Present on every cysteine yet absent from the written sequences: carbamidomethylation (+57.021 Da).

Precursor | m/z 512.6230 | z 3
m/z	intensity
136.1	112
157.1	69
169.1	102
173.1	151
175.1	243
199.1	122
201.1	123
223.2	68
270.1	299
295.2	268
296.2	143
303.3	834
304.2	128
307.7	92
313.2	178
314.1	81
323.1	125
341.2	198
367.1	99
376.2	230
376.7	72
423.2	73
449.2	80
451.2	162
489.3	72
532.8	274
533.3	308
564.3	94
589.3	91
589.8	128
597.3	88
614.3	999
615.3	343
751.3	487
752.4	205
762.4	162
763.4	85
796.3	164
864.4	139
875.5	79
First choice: EGTAISLIHPVDKR
Posterior probability: 99%
Formula: C67H114N20O21
Error: +0.3 ppm
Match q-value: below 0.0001
Protein match: RNA helicase (Tery_3732, Q10Y86)
Position in protein: 346-359
Protein's organism: Trichodesmium erythraeum
Measured neutral mass: 1534.847 Da
Residues the ladder does not order: E1-A4, P10-D12
Marked peaks: 157.1 y1-H2O, 169.1 b2-H2O, 175.1 y1, 270.1 b3-H2O, 303.3 y2, 307.7 y5(2+), 341.2 b4-H2O, 376.2 y6(2+), 489.3 y8(2+), 533.3 y9(2+), 589.8 y10(2+), 597.3 y5-NH3, 614.3 y5, 615.3 y5 13C, 751.3 y6, 752.4 y6 13C, 864.4 y7

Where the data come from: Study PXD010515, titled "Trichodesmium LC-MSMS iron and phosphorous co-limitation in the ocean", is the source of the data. Material from Trichodesmium erythraeum IMS101 was analysed. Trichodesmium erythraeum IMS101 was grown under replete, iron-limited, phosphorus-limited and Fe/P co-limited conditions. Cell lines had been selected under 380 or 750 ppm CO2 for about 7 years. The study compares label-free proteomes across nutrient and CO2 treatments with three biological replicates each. The sample: strain: IMS101. Digested with trypsin. The instrument in this experiment was Orbitrap Fusion. Expect fragment mass errors of up to 0.5 m/z.